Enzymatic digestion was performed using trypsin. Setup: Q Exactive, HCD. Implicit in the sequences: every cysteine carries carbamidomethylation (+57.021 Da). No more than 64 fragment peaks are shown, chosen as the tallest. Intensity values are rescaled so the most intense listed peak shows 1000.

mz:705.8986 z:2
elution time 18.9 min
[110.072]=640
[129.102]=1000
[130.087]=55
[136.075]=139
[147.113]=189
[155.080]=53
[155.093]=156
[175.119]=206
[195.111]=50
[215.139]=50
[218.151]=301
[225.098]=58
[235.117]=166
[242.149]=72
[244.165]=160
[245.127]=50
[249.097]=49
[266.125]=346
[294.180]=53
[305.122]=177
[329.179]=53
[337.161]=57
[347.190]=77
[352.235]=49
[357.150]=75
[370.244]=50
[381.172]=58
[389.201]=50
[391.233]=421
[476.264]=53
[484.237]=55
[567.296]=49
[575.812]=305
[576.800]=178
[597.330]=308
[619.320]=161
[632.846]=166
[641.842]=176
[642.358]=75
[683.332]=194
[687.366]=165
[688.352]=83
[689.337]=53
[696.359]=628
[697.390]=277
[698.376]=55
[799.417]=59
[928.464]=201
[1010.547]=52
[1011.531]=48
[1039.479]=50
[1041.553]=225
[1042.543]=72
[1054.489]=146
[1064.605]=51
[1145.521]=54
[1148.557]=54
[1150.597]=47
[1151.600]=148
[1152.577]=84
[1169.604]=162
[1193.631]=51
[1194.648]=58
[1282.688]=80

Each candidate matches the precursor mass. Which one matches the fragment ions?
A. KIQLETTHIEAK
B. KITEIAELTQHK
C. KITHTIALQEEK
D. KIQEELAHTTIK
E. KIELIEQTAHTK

(A)
b and y ions that find a matching peak: 16 for A, 5 for B, 5 for C, 8 for D and 5 for E.

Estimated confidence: 99%
Matched peaks: 147.113 is y1, 218.151 is y2, 347.190 is y3, 597.330 is y5, 698.376 is y6, 799.417 is y7, 928.464 is y8, 1041.553 is y9, 1169.604 is y10, 1282.688 is y11, 641.842 is y11^2+, 370.244 is b3, 476.264 is b8^2+, 1064.605 is b9, 1193.631 is b10, 632.846 is b11^2+, 129.102 is y1-H2O, 130.087 is y1-NH3, 329.179 is y3-H2O, 1151.600 is y10-H2O, 1152.577 is y10-NH3, 576.800 is y10-NH3^2+, 352.235 is b3-H2O, 697.390 is parent-NH3^2+, 110.072 is imm(H)